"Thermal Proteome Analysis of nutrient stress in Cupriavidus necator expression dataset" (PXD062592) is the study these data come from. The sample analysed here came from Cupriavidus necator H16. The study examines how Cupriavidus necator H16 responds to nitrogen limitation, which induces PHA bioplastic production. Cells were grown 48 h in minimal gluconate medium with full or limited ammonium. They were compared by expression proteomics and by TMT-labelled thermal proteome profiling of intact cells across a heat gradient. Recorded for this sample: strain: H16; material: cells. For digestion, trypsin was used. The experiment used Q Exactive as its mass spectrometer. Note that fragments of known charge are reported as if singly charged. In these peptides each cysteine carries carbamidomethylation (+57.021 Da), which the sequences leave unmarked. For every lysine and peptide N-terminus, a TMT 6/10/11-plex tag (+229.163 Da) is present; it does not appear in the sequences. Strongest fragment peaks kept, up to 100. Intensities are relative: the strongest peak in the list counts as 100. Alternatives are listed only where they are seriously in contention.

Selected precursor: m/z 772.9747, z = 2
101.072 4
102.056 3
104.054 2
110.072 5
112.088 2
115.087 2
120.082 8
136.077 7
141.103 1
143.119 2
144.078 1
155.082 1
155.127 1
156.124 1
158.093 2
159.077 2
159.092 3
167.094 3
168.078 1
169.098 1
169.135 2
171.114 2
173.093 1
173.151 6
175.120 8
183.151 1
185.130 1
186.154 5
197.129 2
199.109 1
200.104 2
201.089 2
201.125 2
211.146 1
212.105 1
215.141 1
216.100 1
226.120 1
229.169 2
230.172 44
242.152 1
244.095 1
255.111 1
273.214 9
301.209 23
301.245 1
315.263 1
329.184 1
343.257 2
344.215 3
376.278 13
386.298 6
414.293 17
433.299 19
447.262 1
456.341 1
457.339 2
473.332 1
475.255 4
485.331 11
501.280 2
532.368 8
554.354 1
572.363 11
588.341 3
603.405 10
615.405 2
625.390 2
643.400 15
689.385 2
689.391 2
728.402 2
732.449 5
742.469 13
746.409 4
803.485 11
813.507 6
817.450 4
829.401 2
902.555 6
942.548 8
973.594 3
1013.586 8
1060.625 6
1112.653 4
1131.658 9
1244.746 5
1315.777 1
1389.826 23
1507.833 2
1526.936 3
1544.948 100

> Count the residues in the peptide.
12 residues.

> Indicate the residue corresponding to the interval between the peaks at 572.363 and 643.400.
The gap comes to 71.037. The residue that fits is alanine (A), residue mass 71.037.

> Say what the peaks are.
{"y1 +K": 376.278, "y2 +G": 433.299, "y3 +V": 532.368, "y4 +A": 603.405, "y5 +E": 732.449, "y6 +A": 803.485, "y7 +V": 902.555, "y8 +A": 973.594, "y9 +S": 1060.625, "y10 +A": 1131.658, "y11 +I": 1244.746, "b1 +A": 301.209, "b2 +I": 414.293, "b3 +A": 485.331, "b4 +S": 572.363, "b5 +A": 643.400, "b6 +V": 742.469, "b7 +A": 813.507, "b8 +E": 942.548, "b9 +A": 1013.586, "b10 +V": 1112.653, "b4-18": 554.354, "b5-18": 625.390, "a1": 273.214, "a2": 386.298, "a3": 457.339, "a5": 615.405, "prec": 1544.948, "AV-28 internal": 143.119, "AS internal": 159.077, "AV internal": 171.114, "AE-28 internal": 173.093, "IA internal": 185.130, "AE internal": 201.089, "AVA internal": 242.152, "ASAV internal": 329.184, "imm E": 102.056, "whole tag": 230.172}

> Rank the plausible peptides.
{"AIASAVAEAVGK": "99%"}

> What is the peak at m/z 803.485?
Peak at m/z 803.485, assigned y6: the last 6 residues (AEAVGK), charge 1+.

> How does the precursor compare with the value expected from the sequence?
The calculated m/z comes out at 772.9742, for an error of +0.6 ppm.